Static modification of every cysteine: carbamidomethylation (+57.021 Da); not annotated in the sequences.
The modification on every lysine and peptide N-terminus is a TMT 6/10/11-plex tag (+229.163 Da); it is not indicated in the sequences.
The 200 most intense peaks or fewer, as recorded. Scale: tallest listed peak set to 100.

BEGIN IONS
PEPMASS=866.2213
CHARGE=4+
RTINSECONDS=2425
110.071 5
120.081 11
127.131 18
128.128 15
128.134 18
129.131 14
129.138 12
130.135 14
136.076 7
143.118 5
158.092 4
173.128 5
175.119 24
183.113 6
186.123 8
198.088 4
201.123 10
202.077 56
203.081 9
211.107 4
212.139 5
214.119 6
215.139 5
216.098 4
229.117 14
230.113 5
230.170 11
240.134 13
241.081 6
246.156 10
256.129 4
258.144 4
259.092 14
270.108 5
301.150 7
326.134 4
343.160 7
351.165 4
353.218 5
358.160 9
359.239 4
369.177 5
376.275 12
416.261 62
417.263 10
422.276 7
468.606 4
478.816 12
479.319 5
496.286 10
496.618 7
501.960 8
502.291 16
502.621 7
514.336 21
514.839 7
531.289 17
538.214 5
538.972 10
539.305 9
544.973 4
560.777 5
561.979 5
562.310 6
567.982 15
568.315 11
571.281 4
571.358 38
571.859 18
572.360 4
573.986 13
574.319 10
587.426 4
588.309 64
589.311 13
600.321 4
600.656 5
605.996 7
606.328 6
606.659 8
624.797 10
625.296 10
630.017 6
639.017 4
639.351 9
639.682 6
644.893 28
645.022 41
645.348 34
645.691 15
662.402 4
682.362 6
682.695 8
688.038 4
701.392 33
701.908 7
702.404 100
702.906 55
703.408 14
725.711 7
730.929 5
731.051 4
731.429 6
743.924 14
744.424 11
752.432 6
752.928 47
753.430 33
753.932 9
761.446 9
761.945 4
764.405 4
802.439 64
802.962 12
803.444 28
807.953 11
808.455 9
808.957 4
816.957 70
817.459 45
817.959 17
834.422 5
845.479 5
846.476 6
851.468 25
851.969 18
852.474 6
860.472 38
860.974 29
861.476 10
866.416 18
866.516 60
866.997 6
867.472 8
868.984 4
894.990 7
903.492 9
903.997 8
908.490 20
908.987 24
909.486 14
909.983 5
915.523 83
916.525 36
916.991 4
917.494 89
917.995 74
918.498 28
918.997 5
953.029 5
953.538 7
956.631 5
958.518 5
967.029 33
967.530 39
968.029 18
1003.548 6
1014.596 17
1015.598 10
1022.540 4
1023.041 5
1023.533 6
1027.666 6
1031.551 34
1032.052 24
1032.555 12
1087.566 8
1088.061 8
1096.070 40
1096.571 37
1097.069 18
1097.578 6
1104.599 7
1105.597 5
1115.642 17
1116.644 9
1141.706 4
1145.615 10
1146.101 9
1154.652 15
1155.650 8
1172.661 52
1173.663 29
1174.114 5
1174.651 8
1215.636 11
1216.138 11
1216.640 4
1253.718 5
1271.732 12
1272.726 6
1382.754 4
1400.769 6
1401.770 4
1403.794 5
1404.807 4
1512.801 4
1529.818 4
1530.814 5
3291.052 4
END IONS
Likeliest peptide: KQQLANFDTQSNVEEVGTVLTIGDGIAR 0.99
PTMs: only the fixed ones | Formula: C144[13C]8H251N39[15N]2O50 | Theoretical neutral mass: 3460.8568 Da | Mass error: -0.2 ppm | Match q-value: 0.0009 | Specificity: one end was not made by the enzyme | Order taken from the database: none
Interpreted peaks:
imm. F 120.08
reporter 127.13
reporter 128.13
reporter 128.13
reporter 129.13
reporter 129.14
reporter 130.14
y1-NH3 158.09
int TV-CO 173.13
y1 175.12
int TV-H2O 183.11
int NV-CO 186.12
int QS-H2O 198.09
int TV 201.12
int VE-H2O 211.11
int NV 214.12
int LT 215.14
int QS 216.10
int VE 229.12
int TQ 230.11
cleaved tag 230.17
int VGT-H2O 240.13
int EE-H2O 241.08
y2 246.16
int VGT 258.14
int EE 259.09
int SNV 301.15
int NVE 343.16
int VEE 358.16
y3 359.24
y4 416.26
y4 isotope 417.26
b3 2+ 422.28
b4 2+ 478.82
b4 2+ isotope 479.32
b5 2+ 514.34
b5 2+ isotope 514.84
y5 531.29
y6-NH3 571.28
b6 2+ 571.36
b6 2+ isotope 571.86
b6 2+ 2nd isotope 572.36
b1 587.43
y6 588.31
y6 isotope 589.31
b7 2+ 644.89
y7 701.39
b8 2+ 702.40
b8 2+ isotope 702.91
b8 2+ 2nd isotope 703.41
b9-H2O 2+ 743.92
b9-H2O 2+ isotope 744.42
b9 2+ 752.93
b9 2+ isotope 753.43
b9 2+ 2nd isotope 753.93
y8 802.44
y8 isotope 803.44
b10-H2O 2+ 807.95
b10-H2O 2+ isotope 808.46
b10-H2O 2+ 2nd isotope 808.96
b10 2+ 816.96
b10 2+ isotope 817.46
b10 2+ 2nd isotope 817.96
b11-H2O 2+ 851.47
b11-H2O 2+ isotope 851.97
b11-H2O 2+ 2nd isotope 852.47
b11 2+ 860.47
b11 2+ isotope 860.97
b11 2+ 2nd isotope 861.48
b12-H2O 2+ 908.49
b12-H2O 2+ isotope 908.99
b12-H2O 2+ 2nd isotope 909.49
b12-H2O 2+ 3rd isotope 909.98
y9 915.52
y9 isotope 916.53
b12 2+ 917.49
b12 2+ isotope 918.00
b12 2+ 2nd isotope 918.50
b12 2+ 3rd isotope 919.00
b4 956.63
b13-NH3 2+ 958.52
b13 2+ 967.03
b13 2+ isotope 967.53
b13 2+ 2nd isotope 968.03
y10 1014.60
y10 isotope 1015.60
b14-H2O 2+ 1022.54
b14-NH3 2+ 1023.04
b5 1027.67
b14 2+ 1031.55
b14 2+ isotope 1032.05
b14 2+ 2nd isotope 1032.56
b15 2+ 1096.07
b15 2+ isotope 1096.57
b15 2+ 2nd isotope 1097.07
b15 2+ 3rd isotope 1097.58
y11 1115.64
y11 isotope 1116.64
b6 1141.71
b16 2+ 1145.62
y12-H2O 1154.65
y12-H2O isotope 1155.65
y12 1172.66
y12 isotope 1173.66
b17 2+ 1174.11
b18-H2O 2+ 1215.64
b18-H2O 2+ isotope 1216.14
b18-H2O 2+ 2nd isotope 1216.64
y13-H2O 1253.72
y13 1271.73
y13 isotope 1272.73
y14-H2O 1382.75
y14 1400.77
y14 isotope 1401.77
b8 1403.79
b8 isotope 1404.81
y15-NH3 1512.80
y15 1529.82
y15 isotope 1530.81

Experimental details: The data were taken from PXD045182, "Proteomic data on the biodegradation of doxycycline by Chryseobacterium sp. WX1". The sample under study is from Chryseobacterium sp. P567. Recorded for this sample: strain: WX1; material: cells; time: 24 h; medium: doxycycline degradation medium. Digestion: trypsin. Run on Orbitrap Exploris 480, fragmented with HCD.